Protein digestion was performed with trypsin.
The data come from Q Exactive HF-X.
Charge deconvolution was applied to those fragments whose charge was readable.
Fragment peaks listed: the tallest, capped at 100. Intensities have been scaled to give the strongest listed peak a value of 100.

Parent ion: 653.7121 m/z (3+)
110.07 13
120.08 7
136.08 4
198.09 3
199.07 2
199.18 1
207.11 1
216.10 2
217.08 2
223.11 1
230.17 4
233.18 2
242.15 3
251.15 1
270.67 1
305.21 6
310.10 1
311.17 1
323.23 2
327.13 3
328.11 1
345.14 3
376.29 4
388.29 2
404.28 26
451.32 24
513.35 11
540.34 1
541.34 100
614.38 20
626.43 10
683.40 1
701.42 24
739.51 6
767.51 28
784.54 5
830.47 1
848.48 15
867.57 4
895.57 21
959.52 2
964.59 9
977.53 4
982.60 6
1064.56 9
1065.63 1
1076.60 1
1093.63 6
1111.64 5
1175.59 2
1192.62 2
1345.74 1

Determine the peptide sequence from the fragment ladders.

The precursor appears at m/z 653.7121 with charge 3+; its neutral mass is 1958.114 Da.

Beginning at water plus a proton (19.018), read the y ions from the C-terminus:
y1 451.32: +432.30 = K(+304.21)
y2 614.38: +163.06 = Y
y3 701.42: +87.04 = S
y4 848.48: +147.06 = F
y5 977.53: +129.05 = E
y6 1064.56: +87.03 = S
y7 1192.62: +128.06 = Q
Interval from the last y ion to the full peptide (MH+): 766.50 = a stretch that the mass alone does not identify

b ladder from the N-terminus, baseline proton = 1.007:
b1 404.28: +403.27 = V with the terminal +304.21
b2 541.34: +137.06 = H
b4 767.51: +226.17 = possibly L/I + L/I
b5 895.57: +128.06 = Q
b6 982.60: +87.03 = S
b7 1111.64: +129.04 = E
b9 1345.74: +234.10 = a gap (could be A + Y, or F + S, or H + P, in either order)
How far from the last b ion to MH+ minus water? 595.37 = a gap (could be K(+304.21) + Y, in either order)

So far the sequence reads [TMTpro]-VH<gap 226.17>QSEFSYK[TMTpro], with masses in place of the unread parts.

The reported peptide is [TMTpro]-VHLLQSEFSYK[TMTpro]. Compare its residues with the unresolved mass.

LL accounts for the 226.17 gap (calc. 226.168).
Whole peptide: calculated 1958.112 Da, measured 1958.114.

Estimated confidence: 99%
Marked peaks:
m/z 110.07: Imm-H
m/z 120.08: Imm-F
m/z 136.08: Imm-Y
m/z 198.09: int(QS-H2O)
m/z 199.07: int(SE-H2O)
m/z 216.10: int(QS)
m/z 217.08: int(SE)
m/z 242.15: int(LQ)
m/z 251.15: int(HL)
m/z 305.21: intact tag
m/z 327.13: int(QSE-H2O)
m/z 345.14: int(QSE)
m/z 376.29: a1
m/z 404.28: b1
m/z 451.32: y1
m/z 513.35: a2
m/z 541.34: b2
m/z 614.38: y2
m/z 626.43: a3
m/z 683.40: y3-H2O
m/z 701.42: y3
m/z 739.51: a4
m/z 767.51: b4
m/z 830.47: y4-H2O
m/z 848.48: y4
m/z 867.57: a5
m/z 895.57: b5
m/z 959.52: y5-H2O
m/z 964.59: b6-H2O
m/z 977.53: y5
m/z 982.60: b6
m/z 1064.56: y6
m/z 1093.63: b7-H2O
m/z 1111.64: b7
m/z 1175.59: y7-NH3
m/z 1192.62: y7
m/z 1345.74: b9